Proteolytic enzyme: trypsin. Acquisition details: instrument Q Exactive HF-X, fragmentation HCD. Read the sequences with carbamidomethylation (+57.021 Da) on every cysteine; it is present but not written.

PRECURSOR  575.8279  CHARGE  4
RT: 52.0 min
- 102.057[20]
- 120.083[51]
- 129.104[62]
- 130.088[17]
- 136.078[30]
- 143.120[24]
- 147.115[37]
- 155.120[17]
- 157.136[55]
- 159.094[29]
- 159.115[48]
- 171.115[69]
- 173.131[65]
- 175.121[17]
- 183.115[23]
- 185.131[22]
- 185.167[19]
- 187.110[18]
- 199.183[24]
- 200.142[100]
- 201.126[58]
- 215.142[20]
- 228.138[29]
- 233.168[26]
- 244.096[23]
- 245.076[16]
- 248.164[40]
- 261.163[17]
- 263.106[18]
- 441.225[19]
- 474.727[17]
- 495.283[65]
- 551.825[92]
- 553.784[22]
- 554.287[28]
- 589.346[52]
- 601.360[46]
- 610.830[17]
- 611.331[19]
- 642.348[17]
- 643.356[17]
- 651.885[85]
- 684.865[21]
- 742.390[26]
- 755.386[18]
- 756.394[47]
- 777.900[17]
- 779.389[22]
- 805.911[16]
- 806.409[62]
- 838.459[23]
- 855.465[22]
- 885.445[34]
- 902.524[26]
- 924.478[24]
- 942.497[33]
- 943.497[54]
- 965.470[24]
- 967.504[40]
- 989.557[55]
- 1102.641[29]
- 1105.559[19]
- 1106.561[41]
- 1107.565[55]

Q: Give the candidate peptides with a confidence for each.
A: NLDKAVDELTVISGQKPMITK (99%)

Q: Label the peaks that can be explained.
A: 102.057 -> immonium E, 129.104 -> y_1-H2O+, 130.088 -> y_1-NH3+, 147.115 -> y_1+, 200.142 -> a_2+, 228.138 -> b_2+, 248.164 -> y_2+, 495.283 -> y_9++, 551.825 -> y_10++, 589.346 -> y_5+, 601.360 -> y_11++, 651.885 -> y_12++, 756.394 -> b_7+, 885.445 -> b_8+, 902.524 -> y_8+, 989.557 -> y_9+, 1102.641 -> y_10+

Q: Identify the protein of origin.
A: Large ribosomal subunit protein uL5 (rplE, A0AAW9KBD3, Carnobacterium maltaromaticum), residues 49 to 69.

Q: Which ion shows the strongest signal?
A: For m/z 200.142, the assignment is a_2+: the first 2 residues (NL), charge 1+, minus CO.